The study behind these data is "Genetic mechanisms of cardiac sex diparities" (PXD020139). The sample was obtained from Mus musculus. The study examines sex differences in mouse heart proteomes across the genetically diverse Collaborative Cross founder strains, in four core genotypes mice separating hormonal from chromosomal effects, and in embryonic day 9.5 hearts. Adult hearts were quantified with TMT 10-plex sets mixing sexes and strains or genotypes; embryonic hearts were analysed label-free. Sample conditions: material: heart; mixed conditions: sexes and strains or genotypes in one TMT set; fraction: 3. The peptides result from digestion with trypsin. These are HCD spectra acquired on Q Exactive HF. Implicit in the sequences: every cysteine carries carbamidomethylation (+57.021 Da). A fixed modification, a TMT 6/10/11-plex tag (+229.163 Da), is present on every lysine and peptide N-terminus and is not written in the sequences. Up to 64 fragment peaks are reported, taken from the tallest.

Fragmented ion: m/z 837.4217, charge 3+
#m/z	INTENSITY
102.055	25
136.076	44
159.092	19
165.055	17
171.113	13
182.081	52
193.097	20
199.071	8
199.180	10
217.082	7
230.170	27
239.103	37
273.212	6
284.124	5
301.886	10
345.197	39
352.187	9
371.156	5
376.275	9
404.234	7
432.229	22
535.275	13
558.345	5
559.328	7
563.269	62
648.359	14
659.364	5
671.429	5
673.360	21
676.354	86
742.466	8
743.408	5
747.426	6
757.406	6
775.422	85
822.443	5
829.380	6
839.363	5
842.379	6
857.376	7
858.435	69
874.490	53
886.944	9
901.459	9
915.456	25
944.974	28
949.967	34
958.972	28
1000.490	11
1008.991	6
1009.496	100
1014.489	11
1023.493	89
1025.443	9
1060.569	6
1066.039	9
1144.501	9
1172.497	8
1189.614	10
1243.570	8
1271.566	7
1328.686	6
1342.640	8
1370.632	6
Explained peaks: 182.081 [y1 +Y], 239.103 [y2 +G], 352.187 [y3 +L], 345.197 [b1 +D], 432.229 [b2 +S], 563.269 [b3 +M], 676.354 [b4 +I], 775.422 [b5 +V], 874.490 [b6 +V], 1060.569 [b7 +W], 1189.614 [b8 +E], 673.360 [b9++ +R], 757.406 [b11++ +PA], 858.435 [b13++ +SD], 886.944 [b14++ +G], 915.456 [b15++ +G], 958.972 [b16++ +S], 1023.493 [b17++ +E], 1328.686 [b9-NH3], 949.967 [b16-H2O++], 1014.489 [b17-H2O++], 404.234 [a2], 535.275 [a3], 648.359 [a4], 747.426 [a5], 171.113 [internal LG], 199.071 [internal SE-H2O], 217.082 [internal SE], 371.156 [internal PASD], 102.055 [imm. E], 136.076 [imm. Y], 159.092 [imm. W], 230.170 [tag ion]
Candidate sequences: {"DSMIVVWERPASDGGSEILGY": "firm"}
Modified residues: only the fixed ones
Mass error: +2.8 ppm
Intensity explained: 72%
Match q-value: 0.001
Protein: Titin (Ttn, A2ASS6)
Protein positions: 24540-24560
Taxon: Mus musculus
Precursor neutral mass: 2509.243 Da
Cleavage: one end was not made by the enzyme
Order taken from the database: P10-A11, S12-D13